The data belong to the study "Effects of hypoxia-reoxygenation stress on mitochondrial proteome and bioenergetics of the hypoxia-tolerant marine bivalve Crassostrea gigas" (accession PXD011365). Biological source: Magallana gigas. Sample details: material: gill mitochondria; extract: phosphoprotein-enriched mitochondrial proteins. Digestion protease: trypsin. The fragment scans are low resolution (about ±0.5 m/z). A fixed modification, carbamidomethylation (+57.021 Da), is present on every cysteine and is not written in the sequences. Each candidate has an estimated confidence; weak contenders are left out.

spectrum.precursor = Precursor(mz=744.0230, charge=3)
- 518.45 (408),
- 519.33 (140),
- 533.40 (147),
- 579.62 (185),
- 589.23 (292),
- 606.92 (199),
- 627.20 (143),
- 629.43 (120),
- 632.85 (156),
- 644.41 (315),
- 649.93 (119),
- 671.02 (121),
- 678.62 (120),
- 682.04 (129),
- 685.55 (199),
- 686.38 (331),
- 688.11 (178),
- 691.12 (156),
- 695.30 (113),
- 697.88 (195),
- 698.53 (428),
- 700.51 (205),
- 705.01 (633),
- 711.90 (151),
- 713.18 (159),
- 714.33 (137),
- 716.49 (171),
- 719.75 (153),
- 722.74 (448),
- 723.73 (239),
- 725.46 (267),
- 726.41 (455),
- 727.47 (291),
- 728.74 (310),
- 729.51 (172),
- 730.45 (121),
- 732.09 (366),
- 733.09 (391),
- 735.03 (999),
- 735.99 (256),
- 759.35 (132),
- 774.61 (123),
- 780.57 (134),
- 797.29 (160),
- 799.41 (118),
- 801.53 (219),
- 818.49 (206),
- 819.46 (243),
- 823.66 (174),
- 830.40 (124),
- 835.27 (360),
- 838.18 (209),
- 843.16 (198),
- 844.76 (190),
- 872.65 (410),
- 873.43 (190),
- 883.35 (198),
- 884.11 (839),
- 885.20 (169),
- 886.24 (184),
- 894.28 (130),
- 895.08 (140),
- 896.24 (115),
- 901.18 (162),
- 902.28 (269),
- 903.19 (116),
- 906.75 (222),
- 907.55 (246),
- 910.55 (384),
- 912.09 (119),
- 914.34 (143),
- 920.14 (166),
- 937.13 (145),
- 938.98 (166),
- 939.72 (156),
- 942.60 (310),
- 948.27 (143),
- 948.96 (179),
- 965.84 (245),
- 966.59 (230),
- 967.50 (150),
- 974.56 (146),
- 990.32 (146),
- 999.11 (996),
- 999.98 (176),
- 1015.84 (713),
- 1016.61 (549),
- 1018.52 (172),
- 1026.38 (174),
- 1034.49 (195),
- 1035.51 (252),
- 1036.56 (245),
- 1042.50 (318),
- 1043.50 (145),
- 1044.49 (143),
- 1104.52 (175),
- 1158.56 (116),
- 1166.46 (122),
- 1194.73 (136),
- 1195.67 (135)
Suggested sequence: HTEEEVLQVM(ox)DEDLQALSK (prob. 99%)
Modified residues: oxidation on M10 | Elemental formula: C93H152N24O37S | Calculated monoisotopic mass: 2229.0471 Da | Precursor mass error: +0.0 ppm | Share of listed intensity explained: 13% | Bond coverage: 9 of 18
Interpreted peaks: 1018.52 y9+, 632.85 y11++, 725.46 b6+, 533.40 b9++, 606.92 b10++, 728.74 b12++, 843.16 b14++, 942.60 b16++, 999.11 b17++, 1042.50 b18++